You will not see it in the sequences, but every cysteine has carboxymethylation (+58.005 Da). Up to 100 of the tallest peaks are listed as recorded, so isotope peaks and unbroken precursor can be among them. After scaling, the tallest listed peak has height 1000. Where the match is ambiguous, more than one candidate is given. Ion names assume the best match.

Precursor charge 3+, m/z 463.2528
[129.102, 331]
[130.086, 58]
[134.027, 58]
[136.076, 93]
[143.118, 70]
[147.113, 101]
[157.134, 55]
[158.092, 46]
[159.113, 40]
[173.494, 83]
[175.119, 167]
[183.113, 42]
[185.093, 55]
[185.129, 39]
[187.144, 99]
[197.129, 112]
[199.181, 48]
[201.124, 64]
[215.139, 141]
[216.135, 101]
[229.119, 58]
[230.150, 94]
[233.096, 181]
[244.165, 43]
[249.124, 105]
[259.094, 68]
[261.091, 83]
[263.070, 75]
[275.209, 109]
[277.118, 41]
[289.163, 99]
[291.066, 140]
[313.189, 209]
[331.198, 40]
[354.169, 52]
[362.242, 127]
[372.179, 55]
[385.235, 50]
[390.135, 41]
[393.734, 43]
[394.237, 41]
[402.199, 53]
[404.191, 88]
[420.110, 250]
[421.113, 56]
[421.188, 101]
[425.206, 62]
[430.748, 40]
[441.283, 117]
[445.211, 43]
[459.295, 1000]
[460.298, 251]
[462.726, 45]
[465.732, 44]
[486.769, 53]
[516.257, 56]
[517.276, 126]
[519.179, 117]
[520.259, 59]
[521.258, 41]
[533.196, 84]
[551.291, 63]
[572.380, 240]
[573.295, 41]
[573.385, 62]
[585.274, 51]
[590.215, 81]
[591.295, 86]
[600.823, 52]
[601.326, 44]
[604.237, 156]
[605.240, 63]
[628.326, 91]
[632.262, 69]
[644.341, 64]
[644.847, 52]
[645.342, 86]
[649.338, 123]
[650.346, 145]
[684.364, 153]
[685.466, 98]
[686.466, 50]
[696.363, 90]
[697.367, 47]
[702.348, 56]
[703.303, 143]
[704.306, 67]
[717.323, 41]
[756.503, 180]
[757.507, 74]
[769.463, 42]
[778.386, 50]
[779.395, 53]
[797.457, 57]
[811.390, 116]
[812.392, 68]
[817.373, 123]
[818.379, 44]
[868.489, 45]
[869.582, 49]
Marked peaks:
y1 +K: 147.11
y2 +K: 275.21
y3 +S: 362.24
y4 +P: 459.30
y4^2+: 230.15
y5 +I: 572.38
y6 +I: 685.47
y7 +A: 756.50
y8 +I: 869.58
b2 +VC: 261.09
b3 +E: 390.14
b4 +E: 519.18
b5 +I: 632.26
b6 +A: 703.30
y1-18: 129.10
y1-17: 130.09
y4-18: 441.28
a2: 233.10
PSK internal: 313.19
EEI-18 internal: 354.17
EEI internal: 372.18
CEE internal: 420.11
CEEI internal: 533.20
CEE internal M+1: 421.11
y4 M+1: 460.30
y5 M+1: 573.39
y6 M+1: 686.47
b6 M+1: 704.31
y7 M+1: 757.51
Sequence: VCEEIAIIPSKK
Match probability: 99%
Chemical formula: C61H106N14O20S; Precursor error: -4.5 ppm; Share of listed intensity explained: 46%; Backbone bonds with an ion: 10 of 11; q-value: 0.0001; Order not shown by the fragments: V1-C2

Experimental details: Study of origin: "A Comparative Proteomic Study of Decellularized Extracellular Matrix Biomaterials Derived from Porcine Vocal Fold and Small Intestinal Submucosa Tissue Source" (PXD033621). Taxonomy: Sus scrofa. Conditions of this sample: material: vocal fold; treatment: decellularized. The digestion used trypsin. Source instrument: Orbitrap Fusion.